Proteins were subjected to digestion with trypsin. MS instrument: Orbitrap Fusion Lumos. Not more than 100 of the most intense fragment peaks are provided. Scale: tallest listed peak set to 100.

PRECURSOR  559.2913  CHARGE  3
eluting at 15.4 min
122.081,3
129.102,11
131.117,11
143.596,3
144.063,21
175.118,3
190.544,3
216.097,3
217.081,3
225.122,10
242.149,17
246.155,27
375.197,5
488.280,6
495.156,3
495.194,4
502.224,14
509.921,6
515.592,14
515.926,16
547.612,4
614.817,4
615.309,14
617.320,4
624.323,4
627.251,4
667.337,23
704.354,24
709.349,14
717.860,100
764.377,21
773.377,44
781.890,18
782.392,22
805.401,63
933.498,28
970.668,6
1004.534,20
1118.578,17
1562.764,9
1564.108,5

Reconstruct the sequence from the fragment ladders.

Since the precursor at m/z 559.2913 has charge 3+, its neutral mass is 1674.852 Da.

From the C-terminus, the y series, with water plus one proton (19.018) as its origin:
y1 175.118: +156.100 = R
y2 246.155: +71.037 = A
y3 375.197: +129.042 = E
y4 488.280: +113.083 = L/I
y5 617.320: +129.040 = E
y6 704.354: +87.034 = S
y7 805.401: +101.047 = T
y8 933.498: +128.097 = K
y9 1004.534: +71.036 = A
y10 1118.578: +114.044 = N
y 1562.764: +444.186 = a gap, not read here
Subtract the last y ion from the whole peptide (MH+): 113.10 = L/I

The steps fix L<444.186>NAKTSELEAR, where a mass stands for residues that they leave open. L is written for L/I.

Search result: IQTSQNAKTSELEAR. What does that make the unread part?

Gap 444.186 -> QTSQ (444.197)
Its calculated mass is 1674.854 Da, and the precursor gives 1674.852.

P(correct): 99%
Matched peaks:
m/z 175.118: y1
m/z 216.097: internal SQ
m/z 217.081: internal SE
m/z 225.122: b2-NH3
m/z 242.149: b2
m/z 246.155: y2
m/z 375.197: y3
m/z 488.280: y4
m/z 614.817: y11-H2O²⁺
m/z 615.309: y11-NH3²⁺
m/z 617.320: y5
m/z 667.337: y12²⁺
m/z 704.354: y6
m/z 709.349: y13-NH3²⁺
m/z 717.860: y13²⁺
m/z 773.377: y14-NH3²⁺
m/z 781.890: y14²⁺
m/z 782.392: y14²⁺ iso1
m/z 805.401: y7
m/z 933.498: y8
m/z 1004.534: y9
m/z 1118.578: y10
m/z 1562.764: y14